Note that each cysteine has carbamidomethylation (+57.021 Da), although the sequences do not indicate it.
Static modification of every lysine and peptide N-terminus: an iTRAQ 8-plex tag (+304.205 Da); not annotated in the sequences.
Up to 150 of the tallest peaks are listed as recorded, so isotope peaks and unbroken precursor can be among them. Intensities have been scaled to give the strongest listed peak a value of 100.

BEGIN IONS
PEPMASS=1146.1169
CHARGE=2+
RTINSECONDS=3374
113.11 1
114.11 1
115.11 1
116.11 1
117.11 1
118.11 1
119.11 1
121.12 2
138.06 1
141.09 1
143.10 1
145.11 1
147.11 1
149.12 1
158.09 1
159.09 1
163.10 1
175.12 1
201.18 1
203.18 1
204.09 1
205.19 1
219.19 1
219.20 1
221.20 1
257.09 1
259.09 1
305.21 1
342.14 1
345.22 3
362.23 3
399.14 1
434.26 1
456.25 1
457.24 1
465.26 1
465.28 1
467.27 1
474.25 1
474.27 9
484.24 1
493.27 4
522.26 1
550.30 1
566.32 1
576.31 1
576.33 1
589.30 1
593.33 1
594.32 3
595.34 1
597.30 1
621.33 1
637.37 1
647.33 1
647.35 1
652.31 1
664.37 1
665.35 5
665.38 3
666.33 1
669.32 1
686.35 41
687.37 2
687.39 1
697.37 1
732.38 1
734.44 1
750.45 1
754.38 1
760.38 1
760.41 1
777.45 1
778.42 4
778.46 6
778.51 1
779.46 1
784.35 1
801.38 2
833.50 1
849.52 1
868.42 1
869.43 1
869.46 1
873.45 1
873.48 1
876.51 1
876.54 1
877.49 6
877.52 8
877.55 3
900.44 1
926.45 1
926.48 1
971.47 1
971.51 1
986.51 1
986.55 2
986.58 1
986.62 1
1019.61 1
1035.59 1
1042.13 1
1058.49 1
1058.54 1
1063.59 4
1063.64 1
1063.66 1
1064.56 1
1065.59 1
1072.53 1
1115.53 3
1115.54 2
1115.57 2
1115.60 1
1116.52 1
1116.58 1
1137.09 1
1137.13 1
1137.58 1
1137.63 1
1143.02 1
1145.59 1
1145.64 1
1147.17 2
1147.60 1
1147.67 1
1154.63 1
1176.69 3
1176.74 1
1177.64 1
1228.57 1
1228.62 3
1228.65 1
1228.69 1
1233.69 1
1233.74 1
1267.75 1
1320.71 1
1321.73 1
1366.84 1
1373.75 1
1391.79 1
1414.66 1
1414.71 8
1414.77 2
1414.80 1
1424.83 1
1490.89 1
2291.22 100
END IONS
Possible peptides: {"GMTALVWLGSAVDPDEGIR": 0.90}
PTMs: only the fixed ones
Formula: C94[13C]7H163N26[15N]O31S
Calculated mass: 2290.1934 Da
Matched intensity: 75%
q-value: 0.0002
Measured neutral mass: 2290.219 Da
Order taken from the database: G17-I18
Explained peaks:
| m/z | ion |
|---|---|
| 175.12 | y1 |
| 345.22 | y3 |
| 474.27 | y4 |
| 589.30 | y5 |
| 686.35 | y6 |
| 801.38 | y7 |
| 900.44 | y8 |
| 971.47 | y9 |
| 1115.53 | y11 |
| 1228.62 | y12 |
| 1414.71 | y13 |
| 362.23 | b1 |
| 493.27 | b2 |
| 594.32 | b3 |
| 665.35 | b4 |
| 778.46 | b5 |
| 877.52 | b6 |
| 1063.59 | b7 |
| 1176.69 | b8 |
| 1233.69 | b9 |
| 1320.71 | b10 |
| 1391.79 | b11 |
| 456.25 | y4-H2O |
| 457.24 | y4-NH3 |
| 669.32 | y6-NH3 |
| 784.35 | y7-NH3 |
| 576.31 | b3-H2O |
| 647.35 | b4-H2O |
| 1373.75 | b11-H2O |
| 465.28 | a2 |
| 566.32 | a3 |
| 637.37 | a4 |
| 750.45 | a5 |
| 849.52 | a6 |
| 1137.09 | prec-H2O(2+) |
| 1137.58 | prec-NH3(2+) |
| 2291.22 | prec |
| 159.09 | W immonium |
| 305.21 | intact tag |
| 113.11 | tag reporter |
| 114.11 | tag reporter |
| 115.11 | tag reporter |
| 116.11 | tag reporter |
| 117.11 | tag reporter |
| 118.11 | tag reporter |
| 119.11 | tag reporter |
| 121.12 | tag reporter |
| 779.46 | b5 isotope |

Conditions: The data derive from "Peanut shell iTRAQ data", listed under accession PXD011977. Biological source: Arachis hypogaea. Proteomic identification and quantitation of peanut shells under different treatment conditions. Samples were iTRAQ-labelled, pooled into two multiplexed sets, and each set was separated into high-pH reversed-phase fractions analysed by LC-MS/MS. The sample: run type: fraction series; material: shell; extract: high-pH reversed-phase peptide fraction; itraq channels: mixed treatment conditions. enzyme=trypsin. Spectra from TripleTOF 5600.